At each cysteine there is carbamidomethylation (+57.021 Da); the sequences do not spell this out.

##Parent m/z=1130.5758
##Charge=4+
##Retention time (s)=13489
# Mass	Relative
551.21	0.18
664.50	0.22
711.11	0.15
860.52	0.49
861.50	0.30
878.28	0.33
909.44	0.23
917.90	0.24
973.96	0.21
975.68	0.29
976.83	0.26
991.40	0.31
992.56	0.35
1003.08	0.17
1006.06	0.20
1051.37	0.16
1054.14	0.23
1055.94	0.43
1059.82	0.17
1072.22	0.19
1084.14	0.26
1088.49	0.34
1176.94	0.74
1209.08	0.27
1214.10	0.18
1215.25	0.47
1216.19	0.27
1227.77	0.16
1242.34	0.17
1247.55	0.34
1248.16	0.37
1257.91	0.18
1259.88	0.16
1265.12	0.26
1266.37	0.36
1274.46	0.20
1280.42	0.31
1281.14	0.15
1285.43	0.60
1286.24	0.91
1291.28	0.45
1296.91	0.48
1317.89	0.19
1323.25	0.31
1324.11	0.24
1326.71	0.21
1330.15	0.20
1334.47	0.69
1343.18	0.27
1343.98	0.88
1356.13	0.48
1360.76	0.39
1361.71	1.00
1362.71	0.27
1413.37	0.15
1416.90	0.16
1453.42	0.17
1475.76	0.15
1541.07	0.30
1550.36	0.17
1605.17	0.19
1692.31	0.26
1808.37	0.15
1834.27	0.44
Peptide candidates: {"LGEHNIDVLEGNEQFINAAKIIT[Formyl]HPNFNGNTLDNDIM[Oxidation]LIK": "very weak, 20%", "LGEHNIDVLEGNEQFINAAK[Formyl]IITHPNFNGNTLDNDIM[Oxidation]LIK": "very weak, 10%"}
These differ only in where the modification sits.
Neutral mass: 4518.274 Da
Annotation for the first candidate: y16++ (917.90) | y24++ (1356.13) | y27++ (1550.36) | y31+++ (1176.94) | y33+++ (1247.55) | y34+++ (1286.24) | y36+++ (1361.71) | b5 (551.21) | b8 (878.28) | b9 (991.40) | b13++ (711.11) | b24++ (1343.18) | b34+++ (1257.91) | b23++ or b12-NH3 (1274.46)

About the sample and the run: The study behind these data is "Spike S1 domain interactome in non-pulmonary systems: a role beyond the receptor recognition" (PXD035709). Species of origin: Homo sapiens. Proteins were subjected to digestion with trypsin. The spectra come from LTQ, and fragmentation was by CID. Low-resolution MS/MS; allow 0.5 m/z on fragment masses.